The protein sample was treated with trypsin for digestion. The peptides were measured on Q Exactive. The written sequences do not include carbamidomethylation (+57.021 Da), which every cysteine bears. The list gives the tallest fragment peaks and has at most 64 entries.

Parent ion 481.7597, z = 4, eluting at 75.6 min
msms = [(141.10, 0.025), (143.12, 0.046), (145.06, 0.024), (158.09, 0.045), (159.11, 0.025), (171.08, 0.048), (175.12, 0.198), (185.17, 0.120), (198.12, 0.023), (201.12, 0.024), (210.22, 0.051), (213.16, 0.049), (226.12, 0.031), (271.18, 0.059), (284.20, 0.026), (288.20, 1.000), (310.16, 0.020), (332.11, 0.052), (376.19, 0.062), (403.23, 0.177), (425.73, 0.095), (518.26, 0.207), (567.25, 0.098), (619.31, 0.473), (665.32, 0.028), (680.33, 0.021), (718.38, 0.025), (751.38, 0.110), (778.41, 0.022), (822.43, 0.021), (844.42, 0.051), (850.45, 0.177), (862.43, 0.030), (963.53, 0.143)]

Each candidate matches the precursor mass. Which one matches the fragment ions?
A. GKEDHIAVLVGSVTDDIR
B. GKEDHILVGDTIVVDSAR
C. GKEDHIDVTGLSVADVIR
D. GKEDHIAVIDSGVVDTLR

A
b and y ions matched: 14 for A, 3 for B, 4 for C and 9 for D.

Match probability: 0.99
Peak labels:
- y_2, 288.20
- y_5, 619.31
- y_4, 518.26
- y_1, 175.12
- y_3, 403.23
- b_8, 850.45
- b_9, 963.53
- internal-VL-CO, 185.17
- b_7, 751.38
- b_5, 567.25
- b_8(2+), 425.73
- b_7(2+), 376.19
- y_2-NH3, 271.18
- internal-TDD, 332.11
- y_8-H2O, 844.42
- internal-VL, 213.16
- y_1-NH3, 158.09
- y_8, 862.43
- internal-IAV, 284.20
- y_6, 718.38
- internal-VT, 201.12
- internal-GS, 145.06
- y_5(2+), 310.16